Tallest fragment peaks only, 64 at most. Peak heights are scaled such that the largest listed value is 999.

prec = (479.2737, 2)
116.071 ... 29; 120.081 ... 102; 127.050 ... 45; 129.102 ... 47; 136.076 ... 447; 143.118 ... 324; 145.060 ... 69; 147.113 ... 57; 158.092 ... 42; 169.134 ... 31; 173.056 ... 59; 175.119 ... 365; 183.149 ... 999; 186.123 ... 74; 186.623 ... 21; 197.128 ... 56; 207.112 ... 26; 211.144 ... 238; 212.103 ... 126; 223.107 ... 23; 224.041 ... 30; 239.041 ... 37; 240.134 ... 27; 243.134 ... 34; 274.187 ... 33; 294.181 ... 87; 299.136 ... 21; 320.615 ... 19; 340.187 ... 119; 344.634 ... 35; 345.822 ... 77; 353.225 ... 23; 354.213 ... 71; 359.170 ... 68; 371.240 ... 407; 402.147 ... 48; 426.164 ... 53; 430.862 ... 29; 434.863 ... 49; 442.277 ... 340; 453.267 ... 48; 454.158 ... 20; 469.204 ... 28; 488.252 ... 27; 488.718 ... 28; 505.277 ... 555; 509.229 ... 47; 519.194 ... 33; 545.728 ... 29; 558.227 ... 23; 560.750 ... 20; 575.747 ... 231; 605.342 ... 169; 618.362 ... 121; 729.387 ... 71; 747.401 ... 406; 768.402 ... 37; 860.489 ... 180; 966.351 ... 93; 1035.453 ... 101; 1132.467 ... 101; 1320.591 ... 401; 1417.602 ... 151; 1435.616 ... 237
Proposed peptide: PIELPNFK 0.99
Calculated mass: 956.5331 Da
Precursor mass error: -0.3 ppm
Share of listed intensity explained: 39%
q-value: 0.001
Neutral mass: 956.533 Da
Order not shown by the fragments: P5-N6
Explained peaks:
m/z 183.15: a(2)
m/z 505.28: y(4)
m/z 747.40: y(6)
m/z 211.14: b(2)
m/z 860.49: y(7)
m/z 618.36: y(5)
m/z 340.19: b(3)
m/z 120.08: immonium F
m/z 294.18: y(2)
m/z 729.39: y(6)-H2O
m/z 359.17: int(PNF)
m/z 147.11: y(1)
m/z 453.27: b(4)
m/z 129.10: y(1)-H2O
m/z 488.25: y(4)-NH3

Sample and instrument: The sample under study is from Bacillus subtilis subsp. subtilis str. 168. Recorded for this sample: strain: 168. Protein cleavage by trypsin. Acquisition was done on Q Exactive.